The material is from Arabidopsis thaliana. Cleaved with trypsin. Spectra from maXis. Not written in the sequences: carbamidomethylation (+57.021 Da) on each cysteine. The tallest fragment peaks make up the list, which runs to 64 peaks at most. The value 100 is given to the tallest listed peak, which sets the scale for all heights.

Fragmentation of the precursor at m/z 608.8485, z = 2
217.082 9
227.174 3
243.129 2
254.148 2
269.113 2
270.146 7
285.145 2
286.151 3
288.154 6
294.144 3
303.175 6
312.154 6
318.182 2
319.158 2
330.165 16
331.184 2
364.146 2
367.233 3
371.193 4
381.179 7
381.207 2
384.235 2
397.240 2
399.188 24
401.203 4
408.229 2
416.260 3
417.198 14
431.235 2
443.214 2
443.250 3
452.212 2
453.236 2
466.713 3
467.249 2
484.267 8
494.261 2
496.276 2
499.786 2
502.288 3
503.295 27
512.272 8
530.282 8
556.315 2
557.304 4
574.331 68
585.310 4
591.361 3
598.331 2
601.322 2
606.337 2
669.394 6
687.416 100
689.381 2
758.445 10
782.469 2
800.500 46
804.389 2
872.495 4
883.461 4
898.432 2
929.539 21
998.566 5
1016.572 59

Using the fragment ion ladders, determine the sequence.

Neutral precursor mass: 1215.682 Da, from m/z 608.8485 at charge 2+.

y series | from C-terminus | start H2O + H+ (19.018):
y2 303.175: +284.157 = possibly Q + R (order not shown)
y3 416.260: +113.085 = L/I
y4 503.295: +87.035 = S
y5 574.331: +71.036 = A
y6 687.416: +113.085 = L/I
y7 800.500: +113.084 = L/I
y8 929.539: +129.039 = E
y9 1016.572: +87.033 = S
Remainder from the last y ion to MH+: 200.12 = possibly L/I + S, or T + V (order not shown)

b ions read from the N-terminal end; the starting point is a proton (1.007):
b 288.154: +287.147 = possibly M + R, or T + W (order not shown)
b 417.198: +129.044 = E
b 530.282: +113.084 = L/I

The steps fix [gap 200.12]SELLASL[gap 284.157], where a mass stands for residues that they leave open. L stands for leucine or isoleucine, which have the same mass.

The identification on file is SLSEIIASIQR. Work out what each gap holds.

SL weighs 200.116, for the gap of 200.12.
QR weighs 284.160, for the gap of 284.157.
The whole peptide comes to 1215.682 Da, against 1215.682 measured.

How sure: 99%
Annotation:
internal SE	217.082
internal II	227.174
b3-H2O	270.146
y2-NH3	286.151
b3	288.154
y2	303.175
internal LSE-H2O	312.154
internal LSE	330.165
b4-H2O	399.188
y3	416.260
b4	417.198
internal LSEI	443.250
y9-H2O++	499.786
a5	502.288
y4	503.295
b5-H2O	512.272
b5	530.282
y5-H2O	556.315
y5-NH3	557.304
y5	574.331
y6	687.416
y7	800.500
y8	929.539
y9-H2O	998.566
y9	1016.572